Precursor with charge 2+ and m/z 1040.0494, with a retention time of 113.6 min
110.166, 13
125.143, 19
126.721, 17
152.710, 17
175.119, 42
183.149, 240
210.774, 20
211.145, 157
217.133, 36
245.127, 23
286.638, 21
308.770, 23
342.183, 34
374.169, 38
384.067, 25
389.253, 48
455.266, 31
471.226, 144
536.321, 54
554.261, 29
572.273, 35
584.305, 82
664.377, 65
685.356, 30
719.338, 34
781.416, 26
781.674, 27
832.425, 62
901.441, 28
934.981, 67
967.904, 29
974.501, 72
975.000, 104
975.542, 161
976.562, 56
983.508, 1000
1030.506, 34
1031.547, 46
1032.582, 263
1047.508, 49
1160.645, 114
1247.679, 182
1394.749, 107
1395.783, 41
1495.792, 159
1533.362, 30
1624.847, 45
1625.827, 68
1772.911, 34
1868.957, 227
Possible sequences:
#1 LPPFETFSQGPTLQFTLR (prob. 99%)
Modified residues: none | Calculated monoisotopic mass: 2078.0837 Da | Precursor mass error: +0.3 ppm | Share of listed intensity explained: 84% | Backbone bonds with an ion: 12 of 17 | Organism: Homo sapiens | Residues whose order the peaks leave open: P3-F4, G10-L13, T16-L17
Matched peaks: 175.119 = y1; 183.149 = a2; 211.145 = b2; 217.133 = internal PF-28; 245.127 = internal PF; 342.183 = internal PPF; 374.169 = internal PFE; 389.253 = y3; 455.266 = b4; 471.226 = internal PPFE; 536.321 = y4; 572.273 = internal PPFET; 584.305 = b5; 664.377 = y5; 685.356 = b6; 719.338 = internal PPFETF; 832.425 = b7; 901.441 = b8-18; 934.981 = y16^2; 974.501 = y17-18^2; 975.000 = y17-17^2; 983.508 = y17^2; 1031.547 = p-17^2; 1032.582 = y9; 1047.508 = b9; 1160.645 = y10; 1247.679 = y11; 1394.749 = y12; 1495.792 = y13; 1624.847 = y14; 1868.957 = y16

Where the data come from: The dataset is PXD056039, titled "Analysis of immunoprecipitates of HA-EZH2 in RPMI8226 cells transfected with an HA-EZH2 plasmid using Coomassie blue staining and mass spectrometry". The material is from Homo sapiens. The sample: strain: RPMI8226; material: myeloma cell line immunoprecipitate; genotype: transfected with HA-EZH2 plasmid; treatment: anti-HA immunoprecipitation (bait HA-EZH2); extract: anti-HA immunoprecipitate, SDS-PAGE gel band, trypsin digest. The peptides come from proteins digested with trypsin. Precursors were fragmented using HCD; instrument: LTQ Orbitrap.